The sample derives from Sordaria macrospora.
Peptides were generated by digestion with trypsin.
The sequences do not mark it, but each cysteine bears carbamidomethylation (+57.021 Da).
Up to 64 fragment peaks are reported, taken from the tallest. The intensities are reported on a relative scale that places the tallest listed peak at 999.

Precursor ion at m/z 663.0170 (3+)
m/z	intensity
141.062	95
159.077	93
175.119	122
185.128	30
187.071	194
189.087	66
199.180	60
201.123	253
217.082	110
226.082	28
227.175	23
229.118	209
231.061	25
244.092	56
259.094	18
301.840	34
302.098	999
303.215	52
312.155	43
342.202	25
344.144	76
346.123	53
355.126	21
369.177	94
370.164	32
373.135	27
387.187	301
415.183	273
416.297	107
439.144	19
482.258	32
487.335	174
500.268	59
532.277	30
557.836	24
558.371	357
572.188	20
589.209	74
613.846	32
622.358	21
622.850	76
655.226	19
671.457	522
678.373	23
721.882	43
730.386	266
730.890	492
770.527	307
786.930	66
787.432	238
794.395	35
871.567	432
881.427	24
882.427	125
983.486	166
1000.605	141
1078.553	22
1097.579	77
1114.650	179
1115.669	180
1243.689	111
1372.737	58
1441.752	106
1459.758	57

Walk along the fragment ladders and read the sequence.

Charge 3+ and m/z 663.0170 put the neutral mass of the precursor at 1986.029 Da.

The y series is read from the C-terminus and starts from water plus a proton (19.018):
y1 175.119: +156.101 = R
y2 303.215: +128.096 = K
y3 416.297: +113.082 = L/I
y4 487.335: +71.038 = A
y5 558.371: +71.036 = A
y6 671.457: +113.086 = L/I
y7 770.527: +99.070 = V
y8 871.567: +101.040 = T
y9 1000.605: +129.038 = E
y10 1114.650: +114.045 = N
y11 1243.689: +129.039 = E
y12 1372.737: +129.048 = E
y13 1459.758: +87.021 = S
Last y -> MH+ (whole peptide): 527.28 = an open gap

b ions read from the N-terminal end; the starting point is a proton (1.007):
b 187.071: +186.064 = a gap that could be W, or A + D, or E + G
b 302.098: +115.027 = D
b 415.183: +113.085 = L/I

Across the two ladders, b 415.183 to the complement of y 1459.758: 113.10 = L/I

Partial sequence: [186.064 Da]DLLSEENETVLAALKR. L stands for leucine or isoleucine, which have the same mass.

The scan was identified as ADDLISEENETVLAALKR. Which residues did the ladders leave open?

AD accounts for the 186.064 gap (calc. 186.064).
Its calculated mass is 1986.027 Da, and the precursor gives 1986.029.

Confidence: 0.99
Ions assigned: [(159.08, "a2"), (175.12, "y1"), (185.13, "internal-LA"), (187.07, "b2"), (189.09, "internal-SE-28"), (199.18, "internal-LI-28"), (201.12, "internal-IS"), (217.08, "internal-SE"), (226.08, "internal-EN-18"), (227.18, "internal-LI"), (229.12, "internal-DL"), (231.06, "internal-DD"), (244.09, "internal-EN"), (259.09, "internal-EE"), (302.10, "b3"), (303.22, "y2"), (342.20, "internal-DLI"), (344.14, "internal-DDL"), (346.12, "internal-SEE"), (355.13, "internal-EEN-18"), (373.14, "internal-EEN"), (387.19, "a4"), (415.18, "b4"), (416.30, "y3"), (487.34, "y4"), (557.84, "y10(2+)"), (558.37, "y5"), (613.85, "y11-17(2+)"), (622.36, "y11(2+)"), (671.46, "y6"), (678.37, "y12-17(2+)"), (721.88, "y13-17(2+)"), (730.39, "y13(2+)"), (770.53, "y7"), (786.93, "y14(2+)"), (871.57, "y8"), (1000.61, "y9"), (1114.65, "y10"), (1243.69, "y11"), (1372.74, "y12"), (1441.75, "y13-18"), (1459.76, "y13")]